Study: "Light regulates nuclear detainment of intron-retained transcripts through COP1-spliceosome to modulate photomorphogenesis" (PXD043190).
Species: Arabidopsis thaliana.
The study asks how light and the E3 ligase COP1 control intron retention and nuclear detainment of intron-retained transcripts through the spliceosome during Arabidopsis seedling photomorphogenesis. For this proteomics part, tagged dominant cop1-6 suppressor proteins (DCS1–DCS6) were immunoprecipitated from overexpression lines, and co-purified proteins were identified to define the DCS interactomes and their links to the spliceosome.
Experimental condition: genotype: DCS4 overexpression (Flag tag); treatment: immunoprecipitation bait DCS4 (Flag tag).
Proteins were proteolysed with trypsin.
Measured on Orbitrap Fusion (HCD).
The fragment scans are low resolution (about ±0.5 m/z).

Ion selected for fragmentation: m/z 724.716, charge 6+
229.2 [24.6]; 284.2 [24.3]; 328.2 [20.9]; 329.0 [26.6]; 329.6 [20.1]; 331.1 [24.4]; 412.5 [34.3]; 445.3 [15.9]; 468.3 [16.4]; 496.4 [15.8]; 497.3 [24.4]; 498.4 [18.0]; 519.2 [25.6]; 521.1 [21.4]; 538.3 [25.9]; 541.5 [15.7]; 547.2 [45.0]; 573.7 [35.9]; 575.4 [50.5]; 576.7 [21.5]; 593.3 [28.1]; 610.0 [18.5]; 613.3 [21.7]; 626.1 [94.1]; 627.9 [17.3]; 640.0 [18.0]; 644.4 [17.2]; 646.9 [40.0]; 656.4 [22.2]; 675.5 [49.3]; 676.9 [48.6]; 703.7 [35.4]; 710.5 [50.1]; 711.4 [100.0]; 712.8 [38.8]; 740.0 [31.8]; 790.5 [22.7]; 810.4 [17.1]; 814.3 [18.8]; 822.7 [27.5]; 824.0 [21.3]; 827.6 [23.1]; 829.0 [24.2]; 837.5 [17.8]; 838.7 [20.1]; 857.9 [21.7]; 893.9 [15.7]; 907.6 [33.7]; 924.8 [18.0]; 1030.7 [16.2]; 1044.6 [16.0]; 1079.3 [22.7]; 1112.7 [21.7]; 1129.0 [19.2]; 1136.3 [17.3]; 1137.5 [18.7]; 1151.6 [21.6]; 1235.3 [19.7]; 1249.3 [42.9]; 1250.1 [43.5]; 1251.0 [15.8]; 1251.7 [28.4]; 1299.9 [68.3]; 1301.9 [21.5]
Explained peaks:
y3 +PGR: 329.0
y5 +FH: 613.3
y6 +P: 710.5
y7²⁺ +I: 412.5
y11²⁺: 575.4
y12²⁺ +T: 626.1
y13²⁺ +V: 675.5
y14²⁺ +E: 740.0
y21²⁺: 1044.6
b7: 837.5
b9 +QF: 1112.7
b12²⁺ +PTI: 712.8
b20³⁺: 790.5
b21³⁺ +A: 814.3
b22²⁺ +G: 1249.3
Top hit: LLDPIREQFPTISFADFHQLAGVVAVEVTGGPDIPFHPGR
Posterior probability: 0.90
Lower-ranked matches: none
Chemical formula: C201H304N52O56
Matched intensity: 30%
Backbone bonds with an ion: 15 of 39
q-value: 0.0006
Observed mass: 4342.252 Da
Stretches of unproven order: L1-E7, Q8-F9, P10-I12, S13-Q19, V23-V26, G30-D33, F36-H37, P38-R40